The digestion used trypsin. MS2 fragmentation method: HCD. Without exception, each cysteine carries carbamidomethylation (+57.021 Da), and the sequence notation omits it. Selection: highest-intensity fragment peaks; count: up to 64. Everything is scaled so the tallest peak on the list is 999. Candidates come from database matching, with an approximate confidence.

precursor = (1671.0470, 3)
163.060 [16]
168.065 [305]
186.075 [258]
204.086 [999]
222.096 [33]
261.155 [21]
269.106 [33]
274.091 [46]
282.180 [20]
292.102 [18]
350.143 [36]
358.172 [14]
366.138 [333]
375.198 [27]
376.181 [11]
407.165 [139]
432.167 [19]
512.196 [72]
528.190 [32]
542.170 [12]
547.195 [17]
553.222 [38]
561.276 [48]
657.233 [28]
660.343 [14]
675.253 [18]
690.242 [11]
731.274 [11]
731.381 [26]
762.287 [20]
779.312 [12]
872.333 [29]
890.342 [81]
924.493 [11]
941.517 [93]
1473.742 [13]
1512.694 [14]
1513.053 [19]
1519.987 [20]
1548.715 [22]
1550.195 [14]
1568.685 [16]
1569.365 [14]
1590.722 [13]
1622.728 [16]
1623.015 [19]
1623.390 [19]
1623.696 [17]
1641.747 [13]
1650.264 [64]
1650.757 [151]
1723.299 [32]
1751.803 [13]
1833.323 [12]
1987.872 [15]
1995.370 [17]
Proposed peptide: MHYDQSQPPYYNVTAM[Oxidation]NVPIAVWNGGK plus an N-glycan near 1915 Da; its composition is open
Reliability: high
Annotation: HexNAc-2H2O 168.065, HexNAc-H2O 186.075, HexNAc 204.086, y3 261.155, b2 269.106, internal PIA 282.180, y4-NH3 358.172, HexHexNAc 366.138, y4 375.198, b3 432.167, HexHexNAcFuc 512.196, Hex2HexNAc 528.190, b4 547.195, y5 561.276, y6 660.343, b5 675.253, y7 731.381, b6 762.287, b7-H2O 872.333, b7 890.342, y9-NH3 924.493, y9 941.517, y14 1473.742, Y0^2+ 1548.715, b13 1623.696, Y1^2+ 1650.264, Y1^2+ M+1 1650.757, Y2^2+ 1751.803